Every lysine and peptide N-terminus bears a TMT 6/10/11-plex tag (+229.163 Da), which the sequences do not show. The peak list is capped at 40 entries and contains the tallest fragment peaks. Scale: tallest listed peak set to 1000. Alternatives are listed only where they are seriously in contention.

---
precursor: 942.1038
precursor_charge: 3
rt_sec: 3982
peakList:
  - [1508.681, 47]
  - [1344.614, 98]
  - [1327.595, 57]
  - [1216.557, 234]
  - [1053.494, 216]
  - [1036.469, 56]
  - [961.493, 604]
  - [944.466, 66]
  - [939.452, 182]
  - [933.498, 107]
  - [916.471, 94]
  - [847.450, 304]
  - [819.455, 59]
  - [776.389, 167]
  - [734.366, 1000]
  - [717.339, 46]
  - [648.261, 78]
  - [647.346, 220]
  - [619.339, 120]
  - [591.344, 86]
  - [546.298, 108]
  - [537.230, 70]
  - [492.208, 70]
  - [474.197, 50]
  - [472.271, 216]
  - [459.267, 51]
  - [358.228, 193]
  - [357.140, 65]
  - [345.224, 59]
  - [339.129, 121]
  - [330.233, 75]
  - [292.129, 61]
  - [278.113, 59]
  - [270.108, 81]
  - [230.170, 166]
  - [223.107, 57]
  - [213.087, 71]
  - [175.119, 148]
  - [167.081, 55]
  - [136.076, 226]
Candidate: QNFDLNPDGSYQYNYETSNGIR
How sure: confident, 99%
Chemical formula: C120[13C]4H179N32[15N]O43; Calculated monoisotopic mass: 2823.2939 Da; Precursor error: -1.5 ppm; Bond coverage: 16 of 21; Precursor neutral mass: 2823.290 Da
Marked peaks: b4+ (734.366) | b6+ (961.493) | b5+ (847.450) | y10+ (1216.557) | imm(Y) (136.076) | y6+ (647.346) | b2+ (472.271) | y9+ (1053.494) | b1+ (358.228) | y8+ (939.452) | y7+ (776.389) | cleaved tag (230.170) | y1+ (175.119) | b3+ (619.339) | y5+ (546.298) | a6+ (933.498) | y11+ (1344.614) | a3+ (591.344) | int. PDG (270.108) | int. PDGSYQ (648.261) | a1+ (330.233) | int. PD (213.087) | b6-NH3+ (944.466) | int. PDGS (357.140) | int. YQ (292.129) | int. YN (278.113) | y3+ (345.224) | a5+ (819.455) | y11-NH3+ (1327.595) | y9-NH3+ (1036.469) | y4+ (459.267) | b4-NH3+ (717.339)

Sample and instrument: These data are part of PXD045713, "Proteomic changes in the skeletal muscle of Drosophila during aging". Species of origin: Drosophila melanogaster. Recorded for this sample: run type: fraction series; strain: w1118; material: thorax (skeletal muscle), male; mixed conditions: age 1 week and 8 weeks; fraction: 10. Peptides were produced with trypsin as the protease. How were the spectra acquired? On Orbitrap Fusion, using HCD.